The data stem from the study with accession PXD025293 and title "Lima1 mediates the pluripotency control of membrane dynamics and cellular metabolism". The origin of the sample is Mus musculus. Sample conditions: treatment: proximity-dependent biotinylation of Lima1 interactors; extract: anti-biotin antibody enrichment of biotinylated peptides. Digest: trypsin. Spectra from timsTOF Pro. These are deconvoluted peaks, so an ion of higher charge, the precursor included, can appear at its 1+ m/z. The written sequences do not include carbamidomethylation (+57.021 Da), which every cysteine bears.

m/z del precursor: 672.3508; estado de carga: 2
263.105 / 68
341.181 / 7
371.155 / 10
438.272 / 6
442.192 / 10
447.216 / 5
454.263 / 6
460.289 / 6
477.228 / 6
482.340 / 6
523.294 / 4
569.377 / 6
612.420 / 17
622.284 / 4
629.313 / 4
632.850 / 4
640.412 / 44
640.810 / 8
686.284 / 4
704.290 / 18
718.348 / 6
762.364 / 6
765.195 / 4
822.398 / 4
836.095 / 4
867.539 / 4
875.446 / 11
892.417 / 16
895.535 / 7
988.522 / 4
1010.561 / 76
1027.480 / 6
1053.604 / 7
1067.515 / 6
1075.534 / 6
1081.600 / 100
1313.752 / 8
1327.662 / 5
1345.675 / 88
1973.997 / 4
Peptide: RVIISAPSADAPM[+15.9949] - 0.98
Error: -3.3 ppm | Explained intensity: 61% | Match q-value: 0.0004 | Neutral mass: 1342.687 Da | Peptide ends: one end was not made by the enzyme | Order taken from the database: R1-I4, P7-A9, P12-M13
Identified fragments: 263.11 = y2, 371.16 = internal-PSAD, 442.19 = internal-PSADA, 482.34 = b4, 569.38 = b5, 612.42 = a6, 640.41 = b6, 686.28 = y7-H2O, 704.29 = y7, 867.54 = a9, 895.54 = b9, 1010.56 = b10, 1053.60 = a11, 1081.60 = b11